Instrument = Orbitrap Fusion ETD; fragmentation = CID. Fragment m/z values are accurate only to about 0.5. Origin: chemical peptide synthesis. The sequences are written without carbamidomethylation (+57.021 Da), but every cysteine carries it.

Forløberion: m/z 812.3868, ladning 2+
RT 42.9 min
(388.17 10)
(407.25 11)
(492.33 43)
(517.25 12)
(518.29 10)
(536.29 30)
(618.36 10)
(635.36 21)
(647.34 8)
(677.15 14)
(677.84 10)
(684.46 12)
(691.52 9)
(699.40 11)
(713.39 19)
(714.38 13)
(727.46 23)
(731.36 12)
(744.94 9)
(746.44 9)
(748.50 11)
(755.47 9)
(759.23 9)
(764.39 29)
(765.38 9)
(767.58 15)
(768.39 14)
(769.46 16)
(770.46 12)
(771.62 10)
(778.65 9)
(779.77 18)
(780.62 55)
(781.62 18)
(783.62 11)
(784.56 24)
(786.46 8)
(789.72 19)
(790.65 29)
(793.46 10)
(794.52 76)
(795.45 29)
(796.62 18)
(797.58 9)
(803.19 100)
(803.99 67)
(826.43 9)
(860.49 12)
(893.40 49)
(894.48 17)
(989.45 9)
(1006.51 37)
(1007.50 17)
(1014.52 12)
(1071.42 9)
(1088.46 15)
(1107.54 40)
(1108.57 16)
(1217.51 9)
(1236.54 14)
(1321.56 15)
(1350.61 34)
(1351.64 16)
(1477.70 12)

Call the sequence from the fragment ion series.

The precursor ion at m/z 812.3868 carries charge 2+, so its neutral mass is 1622.759 Da.

Start at 19.018 (water plus a proton) and follow the y series from the C-terminus:
y 407.25: +388.23 = an open gap
y 536.29: +129.04 = E
y 635.36: +99.07 = V
y 764.39: +129.03 = E
y 893.40: +129.01 = E
y 1006.51: +113.11 = L/I
y 1107.54: +101.03 = T
y 1236.54: +129.00 = E
y 1350.61: +114.07 = N
End of the y ladder to MH+: 273.16 = a gap (could be C(+57.02) + L/I, or S + W, in either order)

b ladder (N-terminus first), start = proton (1.007):
b 388.17: +387.16 = an open gap
b 517.25: +129.08 = E
b 731.36: +214.11 = a gap (could be D + V, or L/I + T, in either order)
b 860.49: +129.13 = E
b 989.45: +128.96 = E
b 1088.46: +99.01 = V
b 1217.51: +129.05 = E
b 1477.70: +260.19 = a gap (could be E + M, or F + L/I, or L/I + M(+15.99), or P + Y, in either order)
From the final b ion to the full peptide (MH+, water subtracted): 128.06 = K/Q

Sequence with mass gaps: (273.16 Da)NETLEEVE(260.19 Da)(K/Q). Each L may be isoleucine.

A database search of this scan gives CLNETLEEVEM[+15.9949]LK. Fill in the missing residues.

Gap 273.16 -> C[+57.0215]L (273.115)
Gap 260.19 -> M[+15.9949]L (260.119)
Whole peptide: calculated 1622.753 Da, measured 1622.759.

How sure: almost certain
Matched peaks: b3 (388.17), y3 (407.25), b4 (517.25), y4 (536.29), y5-17 or b5 (618.36), y5 (635.36), b6-18 (713.39), b6 (731.36), y6 (764.39), y6 13C (765.38), parent-18^2 (803.19), b7 (860.49), y7 (893.40), y7 13C (894.48), b8 (989.45), y8 (1006.51), y8 13C (1007.50), b9-17 (1071.42), b9 (1088.46), y9 (1107.54), y9 13C (1108.57), b10 (1217.51), y10 (1236.54), y11 (1350.61), y11 13C (1351.64), b12 (1477.70)